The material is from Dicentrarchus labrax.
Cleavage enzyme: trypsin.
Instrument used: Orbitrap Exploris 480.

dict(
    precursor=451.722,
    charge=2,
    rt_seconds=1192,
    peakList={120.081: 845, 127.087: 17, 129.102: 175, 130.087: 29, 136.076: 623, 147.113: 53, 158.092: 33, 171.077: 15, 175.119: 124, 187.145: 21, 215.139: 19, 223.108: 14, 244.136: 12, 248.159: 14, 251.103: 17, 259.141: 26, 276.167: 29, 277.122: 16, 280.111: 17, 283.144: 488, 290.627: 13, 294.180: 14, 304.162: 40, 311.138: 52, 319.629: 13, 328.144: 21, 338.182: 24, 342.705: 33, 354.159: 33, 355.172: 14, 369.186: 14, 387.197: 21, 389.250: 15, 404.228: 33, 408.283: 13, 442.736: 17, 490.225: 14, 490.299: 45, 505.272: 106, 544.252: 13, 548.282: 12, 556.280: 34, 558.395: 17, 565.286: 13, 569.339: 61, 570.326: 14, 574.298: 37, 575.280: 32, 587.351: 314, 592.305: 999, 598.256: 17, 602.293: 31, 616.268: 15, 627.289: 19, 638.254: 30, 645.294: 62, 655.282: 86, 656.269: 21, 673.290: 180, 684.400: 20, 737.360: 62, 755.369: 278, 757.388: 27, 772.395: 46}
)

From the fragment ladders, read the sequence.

Charge 2+ and m/z 451.722 put the neutral mass of the precursor at 901.429 Da.

y ions in order from the C-terminus, measured from water plus a proton (19.018):
y1 175.119: +156.101 = R
y2 276.167: +101.048 = T
y3 404.228: +128.061 = Q
y4 505.272: +101.044 = T
y5 592.305: +87.033 = S
y6 755.369: +163.064 = Y
What remains between the final y ion and the whole peptide (MH+)? 147.07 = F

The peptide in the match is FYSTQTR, at 901.429 Da by calculation.

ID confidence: near certain
Explained peaks: imm. F 120.081; imm. Y 136.076; y1-NH3 158.092; y1 175.119; internal YS-CO 223.108; y4-H2O^2+ 244.136; internal YS 251.103; y2-NH3 259.141; y2 276.167; a2 283.144; b2 311.138; y6-H2O^2+ 369.186; y3-NH3 387.197; y3 404.228; y4 505.272; y5-H2O 574.298; y5-NH3 575.280; y5 592.305; y6-H2O 737.360; y6 755.369